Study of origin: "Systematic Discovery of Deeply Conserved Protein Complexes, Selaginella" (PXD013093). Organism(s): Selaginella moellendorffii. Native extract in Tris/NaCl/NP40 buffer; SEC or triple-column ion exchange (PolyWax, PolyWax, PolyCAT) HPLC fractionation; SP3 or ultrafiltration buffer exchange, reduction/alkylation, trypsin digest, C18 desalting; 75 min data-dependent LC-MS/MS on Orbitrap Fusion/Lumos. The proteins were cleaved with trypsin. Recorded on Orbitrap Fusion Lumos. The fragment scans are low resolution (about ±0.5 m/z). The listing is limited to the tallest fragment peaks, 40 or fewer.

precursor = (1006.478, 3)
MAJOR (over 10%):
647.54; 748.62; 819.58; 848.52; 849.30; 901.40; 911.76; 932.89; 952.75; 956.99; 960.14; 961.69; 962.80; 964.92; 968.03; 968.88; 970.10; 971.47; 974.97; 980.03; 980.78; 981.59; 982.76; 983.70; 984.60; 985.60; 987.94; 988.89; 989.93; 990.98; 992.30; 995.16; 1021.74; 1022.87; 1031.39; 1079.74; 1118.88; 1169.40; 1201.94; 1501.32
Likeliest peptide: FEGHSGPVTELSFSENGYFLATAASDGVK
Estimated probability: 90%
Molecular formula: C135H197N33O46; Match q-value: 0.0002; Precursor neutral mass: 3016.412 Da; Order not shown by the fragments: F1-E10, L11-Y18, F19-L20, A23-K29
Matched peaks: y19 2+ (988.89); b18 2+ (970.10); y18 2+ or y10 (932.89); y9 (819.58); y8 (748.62); y11 (1079.74); y7 (647.54)